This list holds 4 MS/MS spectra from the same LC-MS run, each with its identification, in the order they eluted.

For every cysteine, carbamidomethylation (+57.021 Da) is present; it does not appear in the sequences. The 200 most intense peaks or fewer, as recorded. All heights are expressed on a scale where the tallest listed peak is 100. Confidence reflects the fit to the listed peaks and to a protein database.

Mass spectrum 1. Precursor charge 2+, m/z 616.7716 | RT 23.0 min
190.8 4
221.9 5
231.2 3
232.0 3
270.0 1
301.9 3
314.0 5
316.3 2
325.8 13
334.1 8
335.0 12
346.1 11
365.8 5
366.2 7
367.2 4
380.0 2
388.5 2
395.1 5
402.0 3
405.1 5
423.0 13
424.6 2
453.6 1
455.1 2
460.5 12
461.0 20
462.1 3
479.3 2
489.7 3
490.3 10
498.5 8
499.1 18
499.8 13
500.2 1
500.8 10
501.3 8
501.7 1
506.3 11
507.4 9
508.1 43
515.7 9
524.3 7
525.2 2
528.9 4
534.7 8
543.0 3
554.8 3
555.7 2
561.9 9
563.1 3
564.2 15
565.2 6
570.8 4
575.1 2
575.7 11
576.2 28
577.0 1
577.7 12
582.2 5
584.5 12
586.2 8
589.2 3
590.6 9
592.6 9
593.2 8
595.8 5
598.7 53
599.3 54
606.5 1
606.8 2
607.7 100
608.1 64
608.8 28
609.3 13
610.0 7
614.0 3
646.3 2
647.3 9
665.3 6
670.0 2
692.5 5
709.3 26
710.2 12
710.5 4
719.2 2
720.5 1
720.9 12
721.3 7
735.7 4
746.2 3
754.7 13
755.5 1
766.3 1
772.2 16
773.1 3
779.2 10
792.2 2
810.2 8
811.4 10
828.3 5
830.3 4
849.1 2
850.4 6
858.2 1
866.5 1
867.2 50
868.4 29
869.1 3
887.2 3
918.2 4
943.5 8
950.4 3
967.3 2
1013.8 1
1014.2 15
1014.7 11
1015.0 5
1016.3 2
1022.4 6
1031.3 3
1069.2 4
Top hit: AFM(+15.99)GTTFDNGR
Confidence: 0.99
Modifications: oxidation on M3; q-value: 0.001; Observed mass: 1231.529 Da
Peak labels:
607.7	prec-H2O++
608.1	y5
867.2	y8
508.1	y9++
868.4	y8 isotope
709.3	y6
461.0	y4
772.2	b7
1014.2	y9
423.0	b4
710.2	y6 isotope
346.1	y3
810.2	y7
395.1	a4
887.2	b8
232.0	y2
462.1	y4 isotope
773.1	b7 isotope
792.2	y7-H2O

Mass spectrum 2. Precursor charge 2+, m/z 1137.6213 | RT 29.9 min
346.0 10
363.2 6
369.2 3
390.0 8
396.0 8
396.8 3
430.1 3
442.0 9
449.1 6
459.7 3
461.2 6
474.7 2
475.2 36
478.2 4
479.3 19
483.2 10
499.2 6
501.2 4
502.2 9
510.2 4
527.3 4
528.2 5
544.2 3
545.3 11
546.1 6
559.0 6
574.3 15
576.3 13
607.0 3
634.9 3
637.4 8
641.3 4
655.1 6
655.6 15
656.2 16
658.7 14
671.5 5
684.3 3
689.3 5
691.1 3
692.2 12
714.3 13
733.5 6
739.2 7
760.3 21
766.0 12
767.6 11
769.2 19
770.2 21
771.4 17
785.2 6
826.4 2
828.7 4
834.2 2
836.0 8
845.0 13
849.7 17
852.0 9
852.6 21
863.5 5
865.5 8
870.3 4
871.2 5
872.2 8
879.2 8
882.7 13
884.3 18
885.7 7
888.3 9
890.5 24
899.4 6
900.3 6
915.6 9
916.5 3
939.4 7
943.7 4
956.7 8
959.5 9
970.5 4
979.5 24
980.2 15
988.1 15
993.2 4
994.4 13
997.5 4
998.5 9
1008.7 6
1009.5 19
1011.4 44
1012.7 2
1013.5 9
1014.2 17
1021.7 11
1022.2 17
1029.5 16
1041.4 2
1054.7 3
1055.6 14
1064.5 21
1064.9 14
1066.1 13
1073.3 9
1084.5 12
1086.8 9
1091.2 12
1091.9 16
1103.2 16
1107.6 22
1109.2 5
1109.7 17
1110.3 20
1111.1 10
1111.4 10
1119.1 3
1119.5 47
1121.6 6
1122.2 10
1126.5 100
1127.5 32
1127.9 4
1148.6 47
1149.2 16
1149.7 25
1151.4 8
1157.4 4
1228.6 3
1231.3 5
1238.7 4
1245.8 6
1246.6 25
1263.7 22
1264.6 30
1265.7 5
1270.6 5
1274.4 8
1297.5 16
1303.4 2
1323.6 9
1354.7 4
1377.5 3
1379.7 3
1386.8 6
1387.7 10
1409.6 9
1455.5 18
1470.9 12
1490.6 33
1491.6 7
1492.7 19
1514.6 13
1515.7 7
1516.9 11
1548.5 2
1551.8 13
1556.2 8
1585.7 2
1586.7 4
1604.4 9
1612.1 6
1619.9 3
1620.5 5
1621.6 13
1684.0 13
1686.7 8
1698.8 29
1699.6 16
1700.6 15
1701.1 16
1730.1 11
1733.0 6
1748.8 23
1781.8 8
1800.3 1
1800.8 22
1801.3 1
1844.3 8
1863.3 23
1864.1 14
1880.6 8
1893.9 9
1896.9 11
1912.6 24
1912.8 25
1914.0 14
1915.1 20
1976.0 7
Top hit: KGDIIKENLDPYQAITIQSK
Confidence: 0.99
Modifications: none; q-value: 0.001; Observed mass: 2273.228 Da
Peak labels:
1126.5	b10
1148.6	y10
1011.4	b9
475.2	y4
1490.6	y13
1127.5	b10 isotope
1698.8	b15
1912.8	b17
1263.7	y11
760.3	y7
1699.6	b15 isotope
1914.0	b17 isotope
1514.6	b13
576.3	y5
994.4	b9-NH3
888.3	y8
637.4	b6-H2O
1781.8	b16-H2O
396.0	b4-H2O
1515.7	b13 isotope
1491.6	y13 isotope
1386.8	b12
499.2	a5
689.3	y6
510.2	b5-NH3
527.3	b5
396.8	b4-H2O isotope
1585.7	b14

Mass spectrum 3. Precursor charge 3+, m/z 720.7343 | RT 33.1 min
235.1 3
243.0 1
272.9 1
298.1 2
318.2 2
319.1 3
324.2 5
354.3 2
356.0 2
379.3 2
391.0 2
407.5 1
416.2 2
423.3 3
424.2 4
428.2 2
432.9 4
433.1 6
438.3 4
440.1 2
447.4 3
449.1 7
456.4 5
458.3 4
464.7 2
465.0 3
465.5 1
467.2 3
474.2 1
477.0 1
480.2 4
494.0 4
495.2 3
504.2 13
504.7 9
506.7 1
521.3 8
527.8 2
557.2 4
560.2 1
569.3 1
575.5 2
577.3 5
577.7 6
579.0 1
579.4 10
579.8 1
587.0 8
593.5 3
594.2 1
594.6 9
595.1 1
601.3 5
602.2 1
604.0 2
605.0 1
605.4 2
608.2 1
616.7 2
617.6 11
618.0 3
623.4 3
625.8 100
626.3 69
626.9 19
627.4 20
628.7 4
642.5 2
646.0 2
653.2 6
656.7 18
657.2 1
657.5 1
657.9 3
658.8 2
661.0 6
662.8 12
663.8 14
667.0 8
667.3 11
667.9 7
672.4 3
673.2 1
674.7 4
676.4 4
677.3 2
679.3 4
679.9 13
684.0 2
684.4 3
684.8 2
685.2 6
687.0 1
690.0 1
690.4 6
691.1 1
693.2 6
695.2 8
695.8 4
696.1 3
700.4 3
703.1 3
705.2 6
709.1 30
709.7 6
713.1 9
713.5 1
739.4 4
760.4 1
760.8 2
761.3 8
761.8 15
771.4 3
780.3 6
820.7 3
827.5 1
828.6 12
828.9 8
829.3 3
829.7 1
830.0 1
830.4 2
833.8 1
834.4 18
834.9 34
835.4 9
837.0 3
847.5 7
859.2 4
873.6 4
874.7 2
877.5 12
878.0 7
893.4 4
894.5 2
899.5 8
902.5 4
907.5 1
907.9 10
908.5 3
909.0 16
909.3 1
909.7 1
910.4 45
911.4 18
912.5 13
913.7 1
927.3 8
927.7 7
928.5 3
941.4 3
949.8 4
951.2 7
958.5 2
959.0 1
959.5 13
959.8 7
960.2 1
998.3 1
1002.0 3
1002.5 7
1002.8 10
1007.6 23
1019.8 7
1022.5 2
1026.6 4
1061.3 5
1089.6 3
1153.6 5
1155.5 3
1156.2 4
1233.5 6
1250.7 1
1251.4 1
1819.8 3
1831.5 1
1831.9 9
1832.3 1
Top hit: DETVRVPIPPEVGSEPVVIK
Confidence: 0.99
Modifications: none; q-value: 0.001; Observed mass: 2159.181 Da
Peak labels:
625.8	y12++
910.4	b8
1007.6	b9 or b19++
911.4	b8 isotope
504.2	b9++
828.6	y8
617.6	b11++
907.9	y17++
667.0	b12++
899.5	y17-H2O++ or y17-NH3++
927.7	y9
951.2	b18++
1153.6	y11
577.3	y11++
601.3	b5
458.3	y4
928.5	y9 isotope
700.4	b6
684.4	y6
318.2	a3
602.2	b5 isotope

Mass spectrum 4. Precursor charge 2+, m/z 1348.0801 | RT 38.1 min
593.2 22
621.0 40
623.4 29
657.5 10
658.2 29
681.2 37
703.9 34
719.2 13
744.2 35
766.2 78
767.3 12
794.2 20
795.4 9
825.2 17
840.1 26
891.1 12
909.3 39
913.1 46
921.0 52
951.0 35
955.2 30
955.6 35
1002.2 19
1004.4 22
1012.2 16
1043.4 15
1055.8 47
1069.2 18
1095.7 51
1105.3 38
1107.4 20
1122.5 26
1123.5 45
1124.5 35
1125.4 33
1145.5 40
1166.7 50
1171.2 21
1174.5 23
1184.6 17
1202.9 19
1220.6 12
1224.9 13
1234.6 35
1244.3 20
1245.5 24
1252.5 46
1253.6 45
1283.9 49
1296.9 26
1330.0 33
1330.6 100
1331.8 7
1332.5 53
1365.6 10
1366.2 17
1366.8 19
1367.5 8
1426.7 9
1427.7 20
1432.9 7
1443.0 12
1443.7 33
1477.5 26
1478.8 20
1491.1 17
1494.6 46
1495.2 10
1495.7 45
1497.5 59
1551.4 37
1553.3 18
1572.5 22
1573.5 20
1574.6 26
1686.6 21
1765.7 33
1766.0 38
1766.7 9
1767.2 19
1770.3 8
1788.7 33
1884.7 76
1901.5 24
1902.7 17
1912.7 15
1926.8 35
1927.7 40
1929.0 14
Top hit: HNQDDAIDTLEIEGDVCLSCVEY
Confidence: 0.90
Modifications: only the fixed ones; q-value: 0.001; Observed mass: 2694.146 Da
Peak labels:
1330.6	y11
1494.6	b13
1252.5	b11
1123.5	b10
1253.6	b11 isotope
909.3	b8
681.2	b6
1124.5	b10 isotope
1443.7	y12
1765.7	b16
1477.5	b13-NH3
1572.5	y13
593.2	b5-NH3
1573.5	y13 isotope
794.2	b7
1365.6	b12
1331.8	y11 isotope

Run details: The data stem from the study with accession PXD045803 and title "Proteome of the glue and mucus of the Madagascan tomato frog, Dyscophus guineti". The biological material was derived from Dyscophus guineti. Conditions of this sample: time: adult. The protease here was trypsin. Run on Q Exactive. MS2 resolution: low (0.5 m/z tolerance).